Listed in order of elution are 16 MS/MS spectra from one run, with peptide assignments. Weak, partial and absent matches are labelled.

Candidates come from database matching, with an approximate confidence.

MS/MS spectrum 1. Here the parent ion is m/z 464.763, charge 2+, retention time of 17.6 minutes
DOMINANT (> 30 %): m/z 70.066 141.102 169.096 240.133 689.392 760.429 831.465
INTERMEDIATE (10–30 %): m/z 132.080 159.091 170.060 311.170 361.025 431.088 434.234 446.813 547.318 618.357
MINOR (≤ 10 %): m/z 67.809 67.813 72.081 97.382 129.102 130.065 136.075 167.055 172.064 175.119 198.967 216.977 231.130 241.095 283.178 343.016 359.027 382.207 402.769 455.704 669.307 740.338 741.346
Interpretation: PAAAALASTR (confidence 99%)
Monoisotopic mass: 927.5138 Da
Backbone bonds with an ion: 7 of 9
Source protein: ATP synthase subunit alpha, mitochondrial (ATP1, P07251)
Position in protein: 24-33
Protein's organism: Saccharomyces cerevisiae
Precursor neutral mass: 927.511 Da
What each peak is: 175.12 (y1); 434.23 (y4); 547.32 (y5); 618.36 (y6); 689.39 (y7); 760.43 (y8); 831.47 (y9); 169.10 (b2); 240.13 (b3); 311.17 (b4); 382.21 (b5); 141.10 (a2); 283.18 (a4); 70.07 (imm(P))

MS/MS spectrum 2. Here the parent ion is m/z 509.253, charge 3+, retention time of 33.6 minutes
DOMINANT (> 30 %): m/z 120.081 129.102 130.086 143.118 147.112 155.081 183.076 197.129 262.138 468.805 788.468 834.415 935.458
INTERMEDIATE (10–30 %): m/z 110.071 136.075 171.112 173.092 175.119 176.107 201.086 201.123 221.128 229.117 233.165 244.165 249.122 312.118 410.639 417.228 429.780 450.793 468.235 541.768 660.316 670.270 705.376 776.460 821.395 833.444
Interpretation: EAEIFTETVKDDK as its M+1 isotope (confidence 99%)
Monoisotopic mass: 1523.7355 Da
Backbone bonds with an ion: 7 of 12
Source protein: BEM1-interacting protein 2 (BOI2, P39969)
Position in protein: 705-717
Protein's organism: Saccharomyces cerevisiae
Precursor neutral mass: 1524.737 Da (M+1 peak)
What each peak is: 147.11 (y1); 262.14 (y2); 705.38 (y6); 834.42 (y7); 935.46 (y8); 468.24 (y8++); 541.77 (y9++); 201.09 (b2); 129.10 (y1-H2O); 130.09 (y1-NH3); 183.08 (b2-H2O); 312.12 (b3-H2O); 173.09 (a2); 120.08 (imm(F))

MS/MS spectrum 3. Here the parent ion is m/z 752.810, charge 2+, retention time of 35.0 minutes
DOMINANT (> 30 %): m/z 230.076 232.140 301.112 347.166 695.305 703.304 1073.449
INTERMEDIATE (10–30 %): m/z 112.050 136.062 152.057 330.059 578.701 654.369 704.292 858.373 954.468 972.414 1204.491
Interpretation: DNAMTNYNAYN[Deamidated]GR (confidence 98%)
Monoisotopic mass: 1503.6049 Da
Backbone bonds with an ion: 8 of 12
Source protein: Ubiquitin carboxyl-terminal hydrolase 3 (UBP3, Q01477)
Position in protein: 794-806
Protein's organism: Saccharomyces cerevisiae
Precursor neutral mass: 1503.605 Da
What each peak is: 232.14 (y2); 347.17 (y3); 695.31 (y6); 858.37 (y7); 972.41 (y8); 1073.45 (y9); 1204.49 (y10); 230.08 (b2); 301.11 (b3)

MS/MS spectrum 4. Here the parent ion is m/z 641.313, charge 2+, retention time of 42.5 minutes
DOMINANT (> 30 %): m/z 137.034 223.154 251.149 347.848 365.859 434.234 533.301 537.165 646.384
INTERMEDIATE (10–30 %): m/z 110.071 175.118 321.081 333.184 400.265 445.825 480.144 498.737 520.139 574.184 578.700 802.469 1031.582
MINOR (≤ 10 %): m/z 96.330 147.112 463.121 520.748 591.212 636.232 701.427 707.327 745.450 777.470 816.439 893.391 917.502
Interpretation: GGDNNGVLVTGTR with a sodium ion in place of a proton (+21.982 Da) (unlocalised) (confidence 90%)
Source protein: N-alpha-acetyltransferase 35, NatC auxiliary subunit (MAK10, Q02197)
Position in protein: 651-663
Protein's organism: Saccharomyces cerevisiae
Precursor neutral mass: 1280.611 Da
What each peak is: 175.12 (y1); 333.18 (y3); 434.23 (y4); 533.30 (y5); 646.38 (y6); 745.45 (y7); 802.47 (y8); 480.14 (b5); 537.17 (b6); 636.23 (b7); 463.12 (b5-NH3); 520.14 (b6-NH3)

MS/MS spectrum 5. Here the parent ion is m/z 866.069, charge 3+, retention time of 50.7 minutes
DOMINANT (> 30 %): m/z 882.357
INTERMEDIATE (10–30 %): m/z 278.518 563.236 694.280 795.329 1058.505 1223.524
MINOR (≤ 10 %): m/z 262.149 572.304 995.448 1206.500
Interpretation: LGTPSEDTVSAAATANNISTMGDESR as its M+1 isotope (confidence 90%)
Monoisotopic mass: 2594.1766 Da
Backbone bonds with an ion: 8 of 25
Source protein: Protein PAM1 (PAM1, P37304)
Position in protein: 785-810
Protein's organism: Saccharomyces cerevisiae
Precursor neutral mass: 2595.185 Da (M+1 peak)
What each peak is: 262.15 (y2); 563.24 (y5); 694.28 (y6); 795.33 (y7); 882.36 (y8); 995.45 (y9); 1223.52 (y11); 1058.51 (b11); 1206.50 (y11-NH3)

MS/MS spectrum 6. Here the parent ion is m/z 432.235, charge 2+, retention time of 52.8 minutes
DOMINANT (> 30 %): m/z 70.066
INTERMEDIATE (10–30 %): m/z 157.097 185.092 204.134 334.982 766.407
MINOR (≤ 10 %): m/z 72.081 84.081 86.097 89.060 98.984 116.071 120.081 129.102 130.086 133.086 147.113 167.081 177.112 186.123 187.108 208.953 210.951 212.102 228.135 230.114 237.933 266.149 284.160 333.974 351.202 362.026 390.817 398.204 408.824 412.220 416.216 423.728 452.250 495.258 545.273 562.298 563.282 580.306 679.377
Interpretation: PSVQTFGK (confidence 99%)
Monoisotopic mass: 862.4549 Da
Backbone bonds with an ion: 7 of 7
Source protein: Small ribosomal subunit protein uS9A (RPS16A, P0CX51)
Position in protein: 5-12
Protein's organism: Saccharomyces cerevisiae
Precursor neutral mass: 862.455 Da
What each peak is: 147.11 (y1); 204.13 (y2); 351.20 (y3); 452.25 (y4); 580.31 (y5); 679.38 (y6); 766.41 (y7); 185.09 (b2); 284.16 (b3); 412.22 (b4); 129.10 (y1-H2O); 130.09 (y1-NH3); 186.12 (y2-H2O); 187.11 (y2-NH3); 562.30 (y5-H2O); 563.28 (y5-NH3); 167.08 (b2-H2O); 266.15 (b3-H2O); 495.26 (b5-H2O); 157.10 (a2); 212.10 (int. QT-H2O); 228.14 (int. VQ); 230.11 (int. QT); 416.22 (int. SVQT); 70.07 (imm(P)); 72.08 (imm(V)); 84.08 (imm(K-NH3)); 120.08 (imm(F))

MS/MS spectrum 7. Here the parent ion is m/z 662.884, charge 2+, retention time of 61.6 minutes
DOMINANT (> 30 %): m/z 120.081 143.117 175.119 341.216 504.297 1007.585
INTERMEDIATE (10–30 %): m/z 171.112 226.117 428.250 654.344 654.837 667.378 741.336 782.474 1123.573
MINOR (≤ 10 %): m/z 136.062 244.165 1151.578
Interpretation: GIFPQLQLSPPK (confidence 99%)
Monoisotopic mass: 1323.7551 Da
Backbone bonds with an ion: 6 of 11
Source protein: N-alpha-acetyltransferase 35, NatC auxiliary subunit (MAK10, Q02197)
Position in protein: 257-268
Protein's organism: Saccharomyces cerevisiae
Precursor neutral mass: 1323.753 Da
What each peak is: 244.17 (y2); 341.22 (y3); 428.25 (y4); 782.47 (y7); 1007.59 (y9); 504.30 (y9++); 171.11 (b2); 143.12 (a2); 226.12 (int. PQ); 667.38 (int. PQLQLS); 120.08 (imm(F))

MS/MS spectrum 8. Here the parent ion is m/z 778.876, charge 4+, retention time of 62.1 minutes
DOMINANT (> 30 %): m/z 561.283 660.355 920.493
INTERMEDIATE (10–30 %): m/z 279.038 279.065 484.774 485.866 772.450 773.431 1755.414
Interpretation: MSPYELVQHKEESDEIGGYFIVN[Deamidated]GIEK (confidence 55%); alternatively something unlisted (confidence 45%)
Precursor neutral mass: 3111.475 Da
What each peak is: 561.28 (y5); 660.36 (y6); 773.43 (y7); 920.49 (y8)

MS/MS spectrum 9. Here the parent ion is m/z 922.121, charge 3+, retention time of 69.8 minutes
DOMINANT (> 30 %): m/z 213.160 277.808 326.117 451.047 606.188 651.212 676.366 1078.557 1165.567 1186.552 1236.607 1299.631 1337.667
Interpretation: IVMQN[Deamidated]GHEYLIQTASSSDLTEWIK (confidence 85%); alternatively something unlisted (confidence 15%)
Monoisotopic mass: 2763.3425 Da
Backbone bonds with an ion: 8 of 23
Source protein: GTPase-activating protein BEM2/IPL2 (BEM2, P39960)
Position in protein: 1918-1941
Protein's organism: Saccharomyces cerevisiae
Precursor neutral mass: 2763.341 Da
What each peak is: 676.37 (y5); 1078.56 (y9); 1165.57 (y10); 1236.61 (y11); 1337.67 (y12); 213.16 (b2); 1186.55 (b10); 1299.63 (b11)

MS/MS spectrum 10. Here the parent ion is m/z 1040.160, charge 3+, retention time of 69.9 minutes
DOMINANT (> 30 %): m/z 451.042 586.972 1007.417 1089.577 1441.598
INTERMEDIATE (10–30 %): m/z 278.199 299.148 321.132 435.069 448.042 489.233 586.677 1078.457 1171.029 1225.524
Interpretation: LVVEDEKYLPYIDVSEFASDEGDEEVK as its M+1 isotope (confidence 60%); alternatively something unlisted (confidence 40%)
Precursor neutral mass: 3117.458 Da (M+1 peak)
What each peak is: 1007.42 (y9); 1078.46 (y10); 1225.52 (y11); 1441.60 (y13); 1089.58 (b9); 489.23 (int. PYID)

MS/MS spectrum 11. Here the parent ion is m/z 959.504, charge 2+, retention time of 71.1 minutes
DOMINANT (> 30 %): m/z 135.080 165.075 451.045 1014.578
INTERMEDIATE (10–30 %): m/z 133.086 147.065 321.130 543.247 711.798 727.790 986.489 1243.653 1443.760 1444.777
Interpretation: M[Oxidation]VNLSLGGDPNLILASMR as its M+1 isotope (confidence 60%); alternatively something unlisted (confidence 40%)
Precursor neutral mass: 1916.993 Da (M+1 peak)
What each peak is: 1014.58 (y9); 1243.65 (y12); 1443.76 (y14)

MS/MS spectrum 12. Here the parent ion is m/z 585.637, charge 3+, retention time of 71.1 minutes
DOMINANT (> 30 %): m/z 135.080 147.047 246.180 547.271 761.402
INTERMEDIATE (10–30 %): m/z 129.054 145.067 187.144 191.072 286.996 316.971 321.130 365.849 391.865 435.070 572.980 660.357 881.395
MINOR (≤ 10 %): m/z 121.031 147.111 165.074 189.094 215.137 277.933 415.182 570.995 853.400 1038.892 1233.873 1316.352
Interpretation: LPTDYSGFITLAN[Deamidated]DVK (confidence 85%); alternatively something unlisted (confidence 15%)
Monoisotopic mass: 1753.8774 Da
Backbone bonds with an ion: 6 of 15
Source protein: N-alpha-acetyltransferase 35, NatC auxiliary subunit (MAK10, Q02197)
Position in protein: 291-306
Protein's organism: Saccharomyces cerevisiae
Precursor neutral mass: 1753.889 Da
What each peak is: 147.11 (y1); 246.18 (y2); 547.27 (y5); 660.36 (y6); 761.40 (y7); 881.40 (b8); 853.40 (a8); 415.18 (int. LAN[Deamidated]D)

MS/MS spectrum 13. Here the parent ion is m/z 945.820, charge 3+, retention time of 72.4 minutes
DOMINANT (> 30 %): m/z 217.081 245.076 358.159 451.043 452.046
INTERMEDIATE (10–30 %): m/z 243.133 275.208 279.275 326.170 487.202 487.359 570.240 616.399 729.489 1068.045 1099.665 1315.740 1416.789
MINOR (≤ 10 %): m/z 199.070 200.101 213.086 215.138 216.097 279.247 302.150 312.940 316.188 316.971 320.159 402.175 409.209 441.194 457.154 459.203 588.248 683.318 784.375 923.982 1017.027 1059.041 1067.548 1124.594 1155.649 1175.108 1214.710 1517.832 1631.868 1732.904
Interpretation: DEIETLTWNTNTTTDEQLLELVKK as its M+1 isotope (confidence 98%)
Monoisotopic mass: 2833.4233 Da
Backbone bonds with an ion: 17 of 23
Source protein: Enoyl-[acyl-carrier-protein] reductase, mitochondrial (ETR1, P38071)
Position in protein: 342-365
Protein's organism: Saccharomyces cerevisiae
Precursor neutral mass: 2834.438 Da (M+1 peak)
What each peak is: 275.21 (y2); 487.36 (y4); 616.40 (y5); 729.49 (y6); 1099.67 (y9); 1315.74 (y11); 1416.79 (y12); 1517.83 (y13); 1631.87 (y14); 1732.90 (y15); 923.98 (y16++); 1017.03 (y17++); 1067.55 (y18++); 245.08 (b2); 358.16 (b3); 487.20 (b4); 588.25 (b5); 1059.04 (y18-NH3++); 570.24 (b5-H2O); 683.32 (b6-H2O); 784.38 (b7-H2O); 217.08 (a2); 459.20 (a4); 215.14 (int. TL); 216.10 (int. NT); 243.13 (int. EI); 402.18 (int. TWN); 1068.05 (y18++ M+1)

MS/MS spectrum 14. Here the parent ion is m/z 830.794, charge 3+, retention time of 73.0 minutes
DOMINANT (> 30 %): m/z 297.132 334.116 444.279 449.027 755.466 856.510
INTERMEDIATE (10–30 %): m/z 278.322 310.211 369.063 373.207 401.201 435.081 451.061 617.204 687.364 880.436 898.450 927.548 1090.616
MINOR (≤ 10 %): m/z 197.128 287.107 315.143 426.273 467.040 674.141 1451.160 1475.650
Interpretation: ATIDIDTSVPVISSYATPTIPLSK as its M+1 isotope (confidence 90%)
Monoisotopic mass: 2488.3312 Da
Backbone bonds with an ion: 6 of 23
Source protein: BEM1-interacting protein 1 (BOI1, P38041)
Position in protein: 893-916
Protein's organism: Saccharomyces cerevisiae
Precursor neutral mass: 2489.360 Da (M+1 peak)
What each peak is: 444.28 (y4); 755.47 (y7); 856.51 (y8); 927.55 (y9); 1090.62 (y10); 401.20 (b4); 426.27 (y4-H2O); 898.45 (b9-H2O); 373.21 (a4); 197.13 (int. VP); 310.21 (int. PVI)

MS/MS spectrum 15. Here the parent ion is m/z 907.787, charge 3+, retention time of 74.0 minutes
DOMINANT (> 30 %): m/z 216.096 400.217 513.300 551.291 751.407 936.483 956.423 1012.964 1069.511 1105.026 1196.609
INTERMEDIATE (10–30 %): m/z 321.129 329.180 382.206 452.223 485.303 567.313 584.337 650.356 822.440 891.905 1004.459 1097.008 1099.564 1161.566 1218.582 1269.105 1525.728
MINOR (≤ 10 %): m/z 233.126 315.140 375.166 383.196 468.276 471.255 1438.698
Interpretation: ALTNLAILEFSNESPYNATVVYNR plus a sodium ion in place of a proton (+21.982 Da), site not determined (confidence 90%)
Source protein: Clustered mitochondria protein 1 (CLU1, Q03690)
Position in protein: 1064-1087
Protein's organism: Saccharomyces cerevisiae
Precursor neutral mass: 2720.339 Da
What each peak is: 452.22 (y3); 551.29 (y4); 650.36 (y5); 751.41 (y6); 822.44 (y7); 936.48 (y8); 1196.61 (y10); 891.91 (y15++); 956.42 (y16++); 1012.96 (y17++); 1069.51 (y18++); 1105.03 (y19++); 1161.57 (y20++); 1218.58 (y21++); 1269.11 (y22++); 400.22 (b4); 513.30 (b5); 584.34 (b6); 1438.70 (b13); 1525.73 (b14); 1004.46 (y17-NH3++); 382.21 (b4-H2O); 567.31 (b6-NH3); 485.30 (a5); 216.10 (int. TN); 329.18 (int. LTN); 375.17 (int. PYN)

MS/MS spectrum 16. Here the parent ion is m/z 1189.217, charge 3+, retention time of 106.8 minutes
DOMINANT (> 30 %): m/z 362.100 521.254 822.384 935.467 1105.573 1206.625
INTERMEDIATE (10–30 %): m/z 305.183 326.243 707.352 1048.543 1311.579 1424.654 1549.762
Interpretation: LLVVGPEDDEDELMDDVMDDLTGLLDSVDTTGK as its M+1 isotope (confidence 90%)
Monoisotopic mass: 3563.6270 Da
Backbone bonds with an ion: 12 of 32
Source protein: Eukaryotic translation initiation factor 5B (FUN12, P39730)
Position in protein: 721-753
Protein's organism: Saccharomyces cerevisiae
Precursor neutral mass: 3564.629 Da (M+1 peak)
What each peak is: 305.18 (y3); 521.25 (y5); 707.35 (y7); 822.38 (y8); 935.47 (y9); 1048.54 (y10); 1105.57 (y11); 1206.63 (y12); 1549.76 (y15); 326.24 (b3); 1311.58 (b12); 1424.65 (b13); 362.10 (int. MDD)

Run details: Derived from Saccharomyces cerevisiae. Sample details: strain: BY4741; material: cells; genotype: MAK3-protein A tagged; treatment: bait Mak3p (NatC); extract: IgG affinity purification of translating ribosomes (sel-TRAP). Digestion enzyme: trypsin. Instrument and fragmentation method: Q Exactive, HCD.